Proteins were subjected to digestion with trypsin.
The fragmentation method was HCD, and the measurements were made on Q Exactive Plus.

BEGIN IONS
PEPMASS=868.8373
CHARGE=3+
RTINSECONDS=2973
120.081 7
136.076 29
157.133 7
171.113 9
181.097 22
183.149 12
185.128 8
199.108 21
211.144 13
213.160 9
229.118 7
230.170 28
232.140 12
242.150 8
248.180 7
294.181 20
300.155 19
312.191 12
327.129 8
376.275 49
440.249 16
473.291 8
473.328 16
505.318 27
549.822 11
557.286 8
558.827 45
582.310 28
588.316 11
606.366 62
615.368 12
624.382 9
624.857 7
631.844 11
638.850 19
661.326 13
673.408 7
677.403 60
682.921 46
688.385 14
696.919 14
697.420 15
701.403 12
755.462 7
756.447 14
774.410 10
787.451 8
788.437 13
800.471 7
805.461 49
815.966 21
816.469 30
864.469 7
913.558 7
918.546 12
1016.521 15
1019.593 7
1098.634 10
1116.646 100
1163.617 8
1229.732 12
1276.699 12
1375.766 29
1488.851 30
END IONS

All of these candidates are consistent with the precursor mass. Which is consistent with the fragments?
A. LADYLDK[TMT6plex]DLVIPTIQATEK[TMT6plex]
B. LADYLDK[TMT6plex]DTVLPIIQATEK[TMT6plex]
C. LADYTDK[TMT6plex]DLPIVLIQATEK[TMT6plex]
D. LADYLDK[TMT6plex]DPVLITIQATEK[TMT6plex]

Option A: LADYLDK[TMT6plex]DLVIPTIQATEK[TMT6plex].

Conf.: very high
Peak identities: 136.076 (imm. Y); 157.133 (a2); 171.113 (PT-CO internal); 181.097 (PT-H2O internal); 183.149 (IP-CO internal); 185.128 (b2); 199.108 (PT internal); 211.144 (IP internal); 213.160 (LV internal); 229.118 (LD internal); 230.170 (whole tag); 242.150 (IQ internal); 294.181 (IPT-H2O internal); 300.155 (b3); 312.191 (IPT internal); 376.275 (y1); 440.249 (PTIQ internal); 473.291 (DK[TMT6plex] internal); 505.318 (y2); 549.822 (y8-H2O++); 558.827 (y8++); 582.310 (b8++); 588.316 (DK[TMT6plex]D internal); 606.366 (y3); 615.368 (y9++); 638.850 (b9++); 677.403 (y4); 688.385 (b10++); 701.403 (LDK[TMT6plex]D internal); 787.451 (y5-H2O); 788.437 (y5-NH3); 805.461 (y5); 918.546 (y6); 1019.593 (y7); 1098.634 (y8-H2O); 1116.646 (y8); 1163.617 (b8); 1229.732 (y9); 1276.699 (b9); 1375.766 (b10); 1488.851 (b11)